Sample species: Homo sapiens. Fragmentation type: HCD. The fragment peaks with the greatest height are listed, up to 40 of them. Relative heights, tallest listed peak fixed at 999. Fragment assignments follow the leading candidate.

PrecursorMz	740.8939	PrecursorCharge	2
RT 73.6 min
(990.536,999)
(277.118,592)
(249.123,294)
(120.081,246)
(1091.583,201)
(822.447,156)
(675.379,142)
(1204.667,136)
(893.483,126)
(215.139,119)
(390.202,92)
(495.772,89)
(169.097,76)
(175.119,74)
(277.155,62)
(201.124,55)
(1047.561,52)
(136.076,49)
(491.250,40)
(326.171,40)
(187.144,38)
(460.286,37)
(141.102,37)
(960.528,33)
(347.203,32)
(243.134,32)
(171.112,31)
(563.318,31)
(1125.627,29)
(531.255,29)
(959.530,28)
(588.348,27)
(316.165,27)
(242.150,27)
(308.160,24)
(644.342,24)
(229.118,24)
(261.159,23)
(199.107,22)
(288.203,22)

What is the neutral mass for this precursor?
The m/z less the proton mass (1.00728), all multiplied by 2, is 1479.773 Da.

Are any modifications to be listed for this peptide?
No reportable modification.

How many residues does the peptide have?
It has 13 residues.

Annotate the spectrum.
175.119 -> y1, 347.203 -> y3, 460.286 -> y4, 588.348 -> y5, 675.379 -> y6, 822.447 -> y7, 893.483 -> y8, 990.536 -> y9, 495.772 -> y9^2, 1091.583 -> y10, 1204.667 -> y11, 277.118 -> b2, 390.202 -> b3, 491.250 -> b4, 249.123 -> a2, 141.102 -> int. PA-CO, 169.097 -> int. PA, 171.112 -> int. TP-CO, 187.144 -> int. LT-CO, 199.107 -> int. TP, 215.139 -> int. LT, 242.150 -> int. QL, 243.134 -> int. EL, 316.165 -> int. PAF, 531.255 -> int. PAFSQ, 644.342 -> int. PAFSQL, 120.081 -> immonium F

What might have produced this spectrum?
FELTPAFSQLTAR
Conf.: 99%

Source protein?
RNA helicase aquarius (AQR, O60306), residues 1314 to 1326.